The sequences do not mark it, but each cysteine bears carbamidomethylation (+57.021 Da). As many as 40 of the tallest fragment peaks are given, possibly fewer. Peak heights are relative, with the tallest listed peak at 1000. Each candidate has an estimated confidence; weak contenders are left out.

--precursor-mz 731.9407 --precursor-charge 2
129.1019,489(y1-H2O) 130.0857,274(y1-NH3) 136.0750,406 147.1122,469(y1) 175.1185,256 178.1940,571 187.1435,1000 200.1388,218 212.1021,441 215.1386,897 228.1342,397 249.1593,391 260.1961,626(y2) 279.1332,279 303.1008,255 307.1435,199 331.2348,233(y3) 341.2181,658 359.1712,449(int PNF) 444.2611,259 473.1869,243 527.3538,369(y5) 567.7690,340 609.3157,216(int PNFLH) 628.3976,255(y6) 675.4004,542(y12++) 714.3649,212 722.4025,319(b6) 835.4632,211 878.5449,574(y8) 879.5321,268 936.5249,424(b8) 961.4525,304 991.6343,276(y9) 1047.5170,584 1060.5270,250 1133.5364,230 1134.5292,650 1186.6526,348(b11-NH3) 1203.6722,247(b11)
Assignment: IPNFLHLTPVAIK (confidence 0.98)
Elemental formula: C71H115N17O16
Calculated mass: 1461.8708 Da
Mass error: -2.7 ppm
Intensity explained: 39%
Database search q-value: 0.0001
Taxon: Homo sapiens
Neutral mass: 1461.867 Da

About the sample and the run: The sample under study is from Homo sapiens. Experimental condition: material: retinal pigment epithelium, organelle-enriched fraction; clinical group: early AMD (Minnesota Grading System stage 2). Proteolytic enzyme: trypsin. Note that the instrument was Orbitrap Fusion Lumos.